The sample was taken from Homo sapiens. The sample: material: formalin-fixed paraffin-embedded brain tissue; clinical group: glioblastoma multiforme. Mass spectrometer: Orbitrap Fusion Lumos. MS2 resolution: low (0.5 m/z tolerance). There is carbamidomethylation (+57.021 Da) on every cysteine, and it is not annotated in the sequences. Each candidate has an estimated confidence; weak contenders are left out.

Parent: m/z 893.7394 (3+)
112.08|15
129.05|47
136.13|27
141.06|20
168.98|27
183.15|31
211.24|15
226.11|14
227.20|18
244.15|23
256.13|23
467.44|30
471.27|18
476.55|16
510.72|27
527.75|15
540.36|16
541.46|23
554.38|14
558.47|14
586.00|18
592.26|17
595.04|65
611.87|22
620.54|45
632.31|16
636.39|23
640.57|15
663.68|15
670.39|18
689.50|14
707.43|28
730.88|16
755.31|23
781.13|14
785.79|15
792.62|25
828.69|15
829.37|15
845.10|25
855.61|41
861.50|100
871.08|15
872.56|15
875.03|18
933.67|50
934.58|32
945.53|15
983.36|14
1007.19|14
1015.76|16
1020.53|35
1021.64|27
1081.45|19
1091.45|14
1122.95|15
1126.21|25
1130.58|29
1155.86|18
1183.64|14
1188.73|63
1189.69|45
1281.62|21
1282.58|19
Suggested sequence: ARQDS(+79.97)QGEEAEPLPASPEAPAHSPK 99%
Formula: C109H172N33O44P | Intensity explained: 53% | Bonds covered: 10 of 24 | From protein: Protein dispatched homolog 2 (DISP2, A7MBM2) | Protein positions: 1248-1272 | Precursor neutral mass: 2678.196 Da
Fragment ions: 861.50 [p-H3PO4^3+] | 595.04 [y12^2+] | 1188.73 [y12] | 933.67 [y9] | 129.05 [y1-H2O] | 1189.69 [y12 13C] | 855.61 [y17-H2O^2+] | 1020.53 [y10] | 934.58 [y9 13C] | 707.43 [y7] | 1126.21 [b22-H3PO4^2+] | 541.46 [b9^2+] | 244.15 [y2] | 636.39 [y6] | 1281.62 [b11] | 1282.58 [b11 13C] | 1081.45 [b9] | 227.20 [y2-NH3 or b4-H2O^2+] | 586.00 [y12-H2O^2+] | 471.27 [b4] | 592.26 [b11-H3PO4^2+] | 540.36 [b5-H3PO4] | 211.24 [b2-NH3] | 527.75 [b10-H3PO4^2+ or y16-H2O^3+] | 983.36 [b9-H3PO4] | 1183.64 [b11-H3PO4] | 1091.45 [y11]